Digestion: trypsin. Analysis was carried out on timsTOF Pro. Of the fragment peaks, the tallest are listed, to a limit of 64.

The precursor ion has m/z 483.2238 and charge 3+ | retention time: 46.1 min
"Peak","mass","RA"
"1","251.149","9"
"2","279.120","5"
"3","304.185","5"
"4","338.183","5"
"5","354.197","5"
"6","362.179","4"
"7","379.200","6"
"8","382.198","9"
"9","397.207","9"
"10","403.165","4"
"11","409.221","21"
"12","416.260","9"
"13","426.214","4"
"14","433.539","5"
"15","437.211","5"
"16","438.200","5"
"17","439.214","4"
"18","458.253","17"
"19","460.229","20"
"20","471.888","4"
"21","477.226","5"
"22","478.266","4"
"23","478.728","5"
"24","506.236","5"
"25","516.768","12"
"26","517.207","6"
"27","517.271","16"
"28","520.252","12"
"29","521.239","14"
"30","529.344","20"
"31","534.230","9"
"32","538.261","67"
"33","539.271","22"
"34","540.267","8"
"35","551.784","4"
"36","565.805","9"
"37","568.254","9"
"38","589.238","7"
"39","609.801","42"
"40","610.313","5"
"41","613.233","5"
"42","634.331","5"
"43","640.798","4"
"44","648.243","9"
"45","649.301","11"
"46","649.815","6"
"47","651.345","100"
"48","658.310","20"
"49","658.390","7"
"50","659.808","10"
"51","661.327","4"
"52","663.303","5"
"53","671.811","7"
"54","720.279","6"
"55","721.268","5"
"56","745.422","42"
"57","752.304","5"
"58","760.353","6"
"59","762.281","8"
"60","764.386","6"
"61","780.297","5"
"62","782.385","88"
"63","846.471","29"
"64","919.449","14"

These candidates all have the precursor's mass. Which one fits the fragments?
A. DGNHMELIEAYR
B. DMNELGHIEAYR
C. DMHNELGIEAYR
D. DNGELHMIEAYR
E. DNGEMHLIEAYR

Choice D, DNGELHMIEAYR. Ion matches (b and y): 4 for A, 4 for B, 4 for C, 9 for D and 6 for E.

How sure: 99%
What each peak is:
y2: 338.183
y3: 409.221
y4: 538.261
y5: 651.345
y6: 782.385
y7: 919.449
y7++: 460.229
y8++: 516.768
y10++: 609.801
y4-H2O: 520.252
y4-NH3: 521.239
y6-H2O: 764.386
y11-NH3++: 658.310
b7-NH3: 780.297
precursor-H2O+++: 477.226
int LH: 251.149
int GELH: 437.211
y8++ iso1: 517.271